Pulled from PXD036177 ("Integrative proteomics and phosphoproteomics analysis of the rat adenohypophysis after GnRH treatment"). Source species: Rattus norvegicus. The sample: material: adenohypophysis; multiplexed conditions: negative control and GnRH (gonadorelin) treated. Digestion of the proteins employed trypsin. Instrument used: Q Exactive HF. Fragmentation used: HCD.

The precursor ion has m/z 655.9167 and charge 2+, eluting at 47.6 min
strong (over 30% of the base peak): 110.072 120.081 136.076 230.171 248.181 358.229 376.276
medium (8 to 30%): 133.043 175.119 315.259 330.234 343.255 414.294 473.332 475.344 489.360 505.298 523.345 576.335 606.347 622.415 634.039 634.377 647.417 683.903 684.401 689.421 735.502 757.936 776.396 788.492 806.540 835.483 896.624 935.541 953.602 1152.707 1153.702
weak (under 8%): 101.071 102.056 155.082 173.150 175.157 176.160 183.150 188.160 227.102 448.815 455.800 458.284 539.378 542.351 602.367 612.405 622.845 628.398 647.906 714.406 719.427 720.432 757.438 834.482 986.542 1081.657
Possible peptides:
1) (+229.16)-QFAIVFK(+229.16) (0.99)
Mods: a TMT 6/10/11-plex tag on the N-terminus and a TMT 6/10/11-plex tag on K7
Monoisotopic mass: 1309.8164 Da
Matched intensity: 46%
Protein: Nuclear factor NF-kappa-B p105 subunit (Nfkb1, Q63369)
Location: 307-313
Measured neutral mass: 1309.819 Da
Peaks accounted for: [(101.07, "Q immonium"), (120.08, "F immonium"), (230.17, "tag ion"), (330.23, "a1"), (358.23, "b1"), (376.28, "y1"), (505.30, "b2"), (523.35, "y2"), (576.34, "b3"), (622.42, "y3"), (689.42, "b4"), (735.50, "y4"), (788.49, "b5"), (806.54, "y5"), (953.60, "y6")]